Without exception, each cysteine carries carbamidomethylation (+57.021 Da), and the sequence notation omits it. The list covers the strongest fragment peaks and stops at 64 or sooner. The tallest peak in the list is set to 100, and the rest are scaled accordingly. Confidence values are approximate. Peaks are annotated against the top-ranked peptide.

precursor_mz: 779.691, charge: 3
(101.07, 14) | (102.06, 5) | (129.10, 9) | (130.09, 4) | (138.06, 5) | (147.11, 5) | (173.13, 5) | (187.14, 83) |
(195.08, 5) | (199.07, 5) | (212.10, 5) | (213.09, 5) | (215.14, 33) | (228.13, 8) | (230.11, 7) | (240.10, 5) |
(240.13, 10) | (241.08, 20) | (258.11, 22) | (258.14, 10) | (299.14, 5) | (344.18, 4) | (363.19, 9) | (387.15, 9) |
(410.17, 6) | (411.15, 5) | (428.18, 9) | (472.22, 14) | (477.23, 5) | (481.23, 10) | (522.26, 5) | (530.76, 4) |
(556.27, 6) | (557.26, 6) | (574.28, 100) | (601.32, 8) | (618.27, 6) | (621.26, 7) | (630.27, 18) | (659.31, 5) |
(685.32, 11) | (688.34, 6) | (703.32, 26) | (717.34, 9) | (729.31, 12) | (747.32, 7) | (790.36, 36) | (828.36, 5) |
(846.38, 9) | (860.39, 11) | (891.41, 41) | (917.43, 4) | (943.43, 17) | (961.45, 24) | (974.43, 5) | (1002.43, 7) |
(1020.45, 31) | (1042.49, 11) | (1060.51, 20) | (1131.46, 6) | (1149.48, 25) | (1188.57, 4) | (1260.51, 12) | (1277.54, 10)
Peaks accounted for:
ion	m/z
y1 +K	147.11
y3 +SE	363.19
y4 +N	477.23
y5 +P	574.28
y6 +E	703.32
y7 +S	790.36
y8 +T	891.41
y9 +E	1020.45
y10 +E	1149.48
y11 +Q	1277.54
b2 +TI	215.14
b3 +E	344.18
b5 +KE	601.32
b6 +S	688.34
b8 +GD	860.39
b9 +T	961.45
b9(2+)	481.23
b10 +V	1060.51
b10(2+)	530.76
b11 +Q	1188.57
b12(2+) +E	659.31
y1-18	129.10
y1-17	130.09
y2-18	258.14
y4-18(2+)	230.11
y5-18	556.27
y5-17	557.26
y6-18	685.32
y9-18	1002.43
y11-17	1260.51
y11-18(2+)	630.27
b9-18	943.43
b9-18(2+)	472.22
b10-18	1042.49
a2	187.14
int PN	212.10
int VQ	228.13
int QE-18	240.10
int QE	258.11
int PNS	299.14
int QEE	387.15
int SEPN	428.18
immonium Q	101.07
immonium E	102.06
Best candidate: TIEKESGDTVQEETSEPNSEK
Estimated confidence: 99%
Competing matches: none found
Calculated mass: 2336.0503 Da
Bonds covered: 16 of 20
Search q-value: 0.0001
Source protein: p21-activated protein kinase-interacting protein 1 (Pak1ip1, Q9DCE5)
Location: 326-346
Protein's organism: Mus musculus
Neutral mass: 2336.051 Da
Residues whose order the peaks leave open: T1-I2, K4-E5, G7-D8, S19-E20

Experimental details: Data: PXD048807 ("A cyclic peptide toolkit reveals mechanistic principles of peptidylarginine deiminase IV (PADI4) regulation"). The sample comes from Mus musculus. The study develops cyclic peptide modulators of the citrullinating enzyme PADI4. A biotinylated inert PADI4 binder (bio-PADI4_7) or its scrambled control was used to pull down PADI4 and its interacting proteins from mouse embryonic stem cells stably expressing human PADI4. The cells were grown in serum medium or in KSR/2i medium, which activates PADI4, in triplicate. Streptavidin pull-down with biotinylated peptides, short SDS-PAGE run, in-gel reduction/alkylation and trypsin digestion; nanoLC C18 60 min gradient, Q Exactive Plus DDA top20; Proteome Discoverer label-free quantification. The sample: strain: E14 mouse embryonic stem cells; material: cell lysate; genotype: stable expression of human PADI4; extract: cyclic peptide pull-down. The peptides come from proteins digested with trypsin. Ions fragmented via HCD.